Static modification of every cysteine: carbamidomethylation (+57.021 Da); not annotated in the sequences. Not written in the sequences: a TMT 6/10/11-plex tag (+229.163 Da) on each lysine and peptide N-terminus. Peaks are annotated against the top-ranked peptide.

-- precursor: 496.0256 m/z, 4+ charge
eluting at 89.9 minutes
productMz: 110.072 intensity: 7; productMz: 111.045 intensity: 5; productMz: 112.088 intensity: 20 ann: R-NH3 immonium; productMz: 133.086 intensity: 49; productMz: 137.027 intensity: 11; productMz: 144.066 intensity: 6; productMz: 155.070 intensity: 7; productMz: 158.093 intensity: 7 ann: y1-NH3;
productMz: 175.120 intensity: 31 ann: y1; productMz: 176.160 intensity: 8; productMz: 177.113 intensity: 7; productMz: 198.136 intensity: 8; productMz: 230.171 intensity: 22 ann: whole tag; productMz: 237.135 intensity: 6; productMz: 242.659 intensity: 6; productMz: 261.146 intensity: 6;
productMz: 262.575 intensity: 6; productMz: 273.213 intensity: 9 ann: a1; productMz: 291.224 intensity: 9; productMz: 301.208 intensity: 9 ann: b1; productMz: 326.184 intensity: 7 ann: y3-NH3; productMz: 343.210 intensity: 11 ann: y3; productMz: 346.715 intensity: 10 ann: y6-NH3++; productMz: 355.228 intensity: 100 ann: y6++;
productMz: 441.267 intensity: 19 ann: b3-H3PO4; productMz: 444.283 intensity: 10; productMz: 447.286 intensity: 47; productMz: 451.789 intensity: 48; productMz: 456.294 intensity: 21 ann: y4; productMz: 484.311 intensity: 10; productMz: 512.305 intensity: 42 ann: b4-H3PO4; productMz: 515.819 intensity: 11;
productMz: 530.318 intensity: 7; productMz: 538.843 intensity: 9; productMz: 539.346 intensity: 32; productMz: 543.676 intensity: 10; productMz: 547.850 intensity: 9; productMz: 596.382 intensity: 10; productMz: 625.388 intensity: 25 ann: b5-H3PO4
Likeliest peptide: AAS[+79.9663]ALLLRS[+79.9663]PRLPAR, 99%
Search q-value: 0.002
Source protein: Iron-sulfur cluster assembly enzyme ISCU (Iscu, Q9D7P6)
Taxon: Mus musculus

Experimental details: The sample originates from Mus musculus. The sample: method: TMT labelled, phosphopeptide enrichment, LC-MS/MS. Protease used: trypsin. Ion dissociation was performed by HCD.